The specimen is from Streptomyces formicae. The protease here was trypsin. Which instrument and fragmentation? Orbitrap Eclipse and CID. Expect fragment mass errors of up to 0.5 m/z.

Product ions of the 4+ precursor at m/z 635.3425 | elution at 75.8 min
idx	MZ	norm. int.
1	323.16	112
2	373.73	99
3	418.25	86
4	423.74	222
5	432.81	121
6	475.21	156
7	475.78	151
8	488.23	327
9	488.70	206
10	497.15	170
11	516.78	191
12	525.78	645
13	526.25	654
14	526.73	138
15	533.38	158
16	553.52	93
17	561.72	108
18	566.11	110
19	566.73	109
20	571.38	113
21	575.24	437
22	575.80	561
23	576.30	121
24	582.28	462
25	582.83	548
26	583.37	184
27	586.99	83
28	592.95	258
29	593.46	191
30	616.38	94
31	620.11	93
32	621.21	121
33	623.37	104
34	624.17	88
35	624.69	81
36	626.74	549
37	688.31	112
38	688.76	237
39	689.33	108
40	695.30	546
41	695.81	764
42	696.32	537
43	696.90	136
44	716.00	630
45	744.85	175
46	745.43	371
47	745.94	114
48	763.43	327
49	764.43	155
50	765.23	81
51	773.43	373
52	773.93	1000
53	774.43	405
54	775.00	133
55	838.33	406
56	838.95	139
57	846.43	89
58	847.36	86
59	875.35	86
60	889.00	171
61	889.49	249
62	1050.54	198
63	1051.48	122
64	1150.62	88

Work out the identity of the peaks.
y10^2 (582.28), y12^2 (695.81), y14^2 (773.93), y15^2 (838.33), y16^3 (592.95), b2 (533.38), b4 (763.43), b10^2 (688.76), y5-H2O (623.37), b3-H2O (616.38), b5-H2O (846.43), b1 or y7^2 (418.25), y9^2 or b7^2 (525.78), y13^2 or b11^2 (744.85), y9 or b7 (1050.54), b4 13C (764.43)

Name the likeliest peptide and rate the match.
(+304.21)-LDTETEGVILLTNHGELSHR, very strong, 99%